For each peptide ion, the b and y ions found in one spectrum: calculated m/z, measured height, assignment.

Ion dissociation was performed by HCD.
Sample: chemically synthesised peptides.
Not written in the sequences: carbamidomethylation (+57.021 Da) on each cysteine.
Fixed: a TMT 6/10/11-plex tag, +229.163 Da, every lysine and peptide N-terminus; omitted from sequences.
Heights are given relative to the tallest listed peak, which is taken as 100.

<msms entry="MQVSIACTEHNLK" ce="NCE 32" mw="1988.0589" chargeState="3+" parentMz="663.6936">
<mz>361.211 370.734 376.276 435.256 485.780 489.269 489.360 565.795 588.338 603.403 675.370 693.839 701.372 740.462 750.860 788.454 807.402 814.935 859.491 869.504 970.552 1019.522 1120.569 1130.583 1201.620 1249.612 1314.704 1401.736</mz>
<intensity>7.0 74.0 50.0 6.0 12.0 11.0 53.0 16.0 15.0 100.0 30.0 40.0 9.0 42.0 48.0 33.0 14.0 7.0 42.0 14.0 11.0 16.0 10.0 10.0 7.0 40.0 2.0 4.0</intensity>
<assignment>"b1" "y4^2" "y1" "y5^2" "y6^2" "b2" "y2" "y7^2" "b3" "y3" "b4" "b10^2" "y10^2" "y4" "b11^2" "b5" "b12^2" "y12^2" "b6" "y5" "y6" "b7" "b8" "y7" "y8" "b9" "y9" "y10"</assignment>
</msms>

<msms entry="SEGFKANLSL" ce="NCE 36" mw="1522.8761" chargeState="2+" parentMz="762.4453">
<mz>132.102 219.134 317.202 446.245 503.266 504.300 539.818 596.840 650.335 653.382 696.898 874.556 1007.593 1021.624 1078.646 1192.673 1207.688</mz>
<intensity>1.0 3.0 14.0 19.0 7.0 23.0 21.0 100.0 8.0 55.0 44.0 7.0 3.0 3.0 11.0 3.0 5.0</intensity>
<assignment>"y1" "y2" "b1" "b2" "b3" "b5^2" "b6^2" "b7^2" "b4" "b8^2" "b9^2" "y6" "b5" "y7" "y8" "b7" "y9"</assignment>
</msms>

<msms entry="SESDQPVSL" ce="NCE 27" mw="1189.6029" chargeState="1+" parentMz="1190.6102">
<mz>317.202 415.255 446.245 533.277 543.314 648.304 776.362 873.415 874.415 972.484 1059.516</mz>
<intensity>4.0 6.0 13.0 6.0 2.0 96.0 100.0 11.0 1.0 42.0 22.0</intensity>
<assignment>"b1" "y4" "b2" "b3" "y5" "b4" "b5" "b6" "y8" "b7" "b8"</assignment>
</msms>

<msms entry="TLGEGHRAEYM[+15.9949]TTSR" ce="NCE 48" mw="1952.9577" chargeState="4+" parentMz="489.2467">
<mz>175.119 262.151 327.521 331.218 363.199 394.214 412.727 444.302 464.246 490.777 501.323 526.296 590.817 630.366 634.296 672.349 687.387 824.446</mz>
<intensity>70.0 53.0 12.0 100.0 68.0 7.0 7.0 36.0 53.0 27.0 58.0 10.0 40.0 21.0 4.0 5.0 21.0 6.0</intensity>
<assignment>"y1" "y2" "b7^3" "b1" "y3" "b9^3" "b6^2" "b2" "y4" "b7^2" "b3" "b8^2" "b9^2" "b4" "y10^2" "b10^2" "b5" "b6"</assignment>
</msms>